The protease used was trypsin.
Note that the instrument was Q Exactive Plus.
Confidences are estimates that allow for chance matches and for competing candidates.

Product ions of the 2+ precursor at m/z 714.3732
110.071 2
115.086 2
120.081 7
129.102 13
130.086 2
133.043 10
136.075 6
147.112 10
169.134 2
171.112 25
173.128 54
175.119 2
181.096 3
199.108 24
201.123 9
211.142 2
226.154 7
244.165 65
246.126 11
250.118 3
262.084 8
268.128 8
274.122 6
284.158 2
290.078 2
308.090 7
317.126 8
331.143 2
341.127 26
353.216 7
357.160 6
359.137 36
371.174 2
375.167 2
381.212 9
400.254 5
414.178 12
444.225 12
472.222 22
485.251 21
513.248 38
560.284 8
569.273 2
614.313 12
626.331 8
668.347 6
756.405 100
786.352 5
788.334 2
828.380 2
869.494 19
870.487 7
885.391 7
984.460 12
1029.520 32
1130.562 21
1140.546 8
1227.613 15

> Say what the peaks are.
y(1) 147.112 | y(2) 244.165 | y(4) 400.254 | y(5) 560.284 | y(7) 756.405 | y(8) 869.494 | y(9) 1029.520 | y(10) 1130.562 | y(11) 1227.613 | y(11)^2 614.313 | b(2) 201.123 | y(1)-18 129.102 | y(1)-17 130.086 | y(2)-18 226.154 | b(4)-18 381.212 | a(2) 173.128 | internal PT-28 171.112 | internal PT-18 181.096 | internal PT 199.108 | internal LP 211.142 | internal C[+57.0215]L-28 246.126 | internal TC[+57.0215] 262.084 | internal C[+57.0215]L 274.122 | internal VC[+57.0215]G 317.126 | internal PTC[+57.0215]-18 341.127 | internal PVC[+57.0215] 357.160 | internal PTC[+57.0215] 359.137 | internal C[+57.0215]LP 371.174 | internal TC[+57.0215]L 375.167 | internal PVC[+57.0215]G 414.178 | internal LPTC[+57.0215] 472.222 | internal PVC[+57.0215]GV 513.248 | internal PTC[+57.0215]LP 569.273 | imm(C(cam)) 133.043

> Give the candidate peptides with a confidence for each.
SLPTC[+57.0215]LPVC[+57.0215]GVPK
Match confidence: confident, 99%
Next best: none in contention

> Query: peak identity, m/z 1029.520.
The annotation at m/z 1029.520 is y(9), which stands for the last 9 residues (CLPVCGVPK), charge 1+.

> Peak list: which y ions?
y1, y2, y4, y5, y7, y8, y9, y10 and y11.